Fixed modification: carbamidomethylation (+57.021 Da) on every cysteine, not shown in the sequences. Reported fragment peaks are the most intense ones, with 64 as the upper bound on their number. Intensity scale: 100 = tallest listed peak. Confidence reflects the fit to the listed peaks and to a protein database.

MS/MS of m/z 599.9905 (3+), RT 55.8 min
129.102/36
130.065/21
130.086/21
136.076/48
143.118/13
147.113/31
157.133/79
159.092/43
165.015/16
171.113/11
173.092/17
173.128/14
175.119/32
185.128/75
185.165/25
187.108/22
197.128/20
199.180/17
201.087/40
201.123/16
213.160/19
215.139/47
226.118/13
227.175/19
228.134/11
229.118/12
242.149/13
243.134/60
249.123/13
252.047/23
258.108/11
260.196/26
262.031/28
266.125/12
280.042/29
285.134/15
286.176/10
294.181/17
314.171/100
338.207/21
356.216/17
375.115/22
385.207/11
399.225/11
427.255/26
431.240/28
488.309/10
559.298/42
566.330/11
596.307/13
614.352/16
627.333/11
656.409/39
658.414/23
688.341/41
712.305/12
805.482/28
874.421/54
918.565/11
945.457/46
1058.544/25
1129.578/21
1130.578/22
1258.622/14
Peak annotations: 147.113 is y1 +K, 294.181 is y2 +F, 431.240 is y3 +H, 559.298 is y5 +GA, 688.341 is y6 +E, 874.421 is y7 +W, 945.457 is y8 +A, 1058.544 is y9 +L, 1129.578 is y10 +A, 1258.622 is y11 +E, 185.128 is b2 +IA, 314.171 is b3 +E, 427.255 is b4 +I, 129.102 is y1-H2O, 130.086 is y1-NH3, 157.133 is a2, 286.176 is a3, 173.092 is internal AE-CO, 199.180 is internal IL-CO, 201.087 is internal AE, 215.139 is internal EI-CO, 227.175 is internal IL, 243.134 is internal EI, 258.108 is internal EGA, 266.125 is internal GAH, 285.134 is internal HF, 338.207 is internal EIL-H2O, 356.216 is internal EIL, 385.207 is internal EALA, 159.092 is imm W, 1130.578 is y10 isotope
Leading candidate: IAEILEALAWEGAHFK - 0.99
Elemental formula: C85H128N20O23
Calculated monoisotopic mass: 1796.9461 Da
Precursor error: +2.0 ppm
Intensity explained: 62%
Bonds covered: 13 of 15
Order not fixed by the main ion series: I1-A2, G12-A13

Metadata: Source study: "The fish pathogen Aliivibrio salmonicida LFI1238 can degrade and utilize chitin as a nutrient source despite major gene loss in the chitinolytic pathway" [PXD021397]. The material is from Aliivibrio salmonicida LFI1238. Sample conditions: strain: LFI1238; medium: minimal medium with 1% beta-chitin as sole carbon source; time: mid-exponential phase. For digestion, trypsin was used. Instrument = Q Exactive; fragmentation = HCD.